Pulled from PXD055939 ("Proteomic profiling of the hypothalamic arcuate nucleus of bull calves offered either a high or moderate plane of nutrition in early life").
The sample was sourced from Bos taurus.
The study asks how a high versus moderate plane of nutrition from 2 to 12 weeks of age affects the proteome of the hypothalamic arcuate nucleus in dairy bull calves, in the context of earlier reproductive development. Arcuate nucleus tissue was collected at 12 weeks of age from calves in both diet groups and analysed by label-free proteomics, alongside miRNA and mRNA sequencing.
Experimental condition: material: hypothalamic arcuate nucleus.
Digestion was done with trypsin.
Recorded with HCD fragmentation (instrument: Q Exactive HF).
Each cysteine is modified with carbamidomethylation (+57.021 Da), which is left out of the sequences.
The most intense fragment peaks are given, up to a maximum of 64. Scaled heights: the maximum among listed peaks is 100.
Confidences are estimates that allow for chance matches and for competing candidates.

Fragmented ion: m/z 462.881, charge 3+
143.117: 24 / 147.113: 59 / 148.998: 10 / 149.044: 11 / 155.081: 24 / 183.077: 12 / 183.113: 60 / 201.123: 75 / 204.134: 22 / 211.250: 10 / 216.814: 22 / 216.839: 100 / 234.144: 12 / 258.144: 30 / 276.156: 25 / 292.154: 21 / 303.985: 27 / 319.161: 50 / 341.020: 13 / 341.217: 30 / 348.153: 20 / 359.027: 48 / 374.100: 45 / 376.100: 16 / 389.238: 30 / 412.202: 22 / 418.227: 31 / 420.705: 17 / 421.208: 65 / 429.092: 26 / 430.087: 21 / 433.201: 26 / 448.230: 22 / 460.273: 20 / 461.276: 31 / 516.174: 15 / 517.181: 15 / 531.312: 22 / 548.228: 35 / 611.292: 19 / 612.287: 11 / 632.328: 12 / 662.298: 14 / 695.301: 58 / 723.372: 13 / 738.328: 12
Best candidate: YRAGYNEDVGDK
Confidence in the match: 0.99
PTMs: none
Molecular formula: C59H87N17O22
Explained intensity: 16%
Backbone bonds with an ion: 7 of 11
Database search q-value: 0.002
Species: Bos taurus
Order taken from the database: R2-G4, E7-D8, G10-D11
Fragment annotation: y1 = 147.113; y3 = 319.161; y4 = 418.227; b4 = 448.230; b5 = 611.292; y11(2+) = 612.287; y6 = 662.298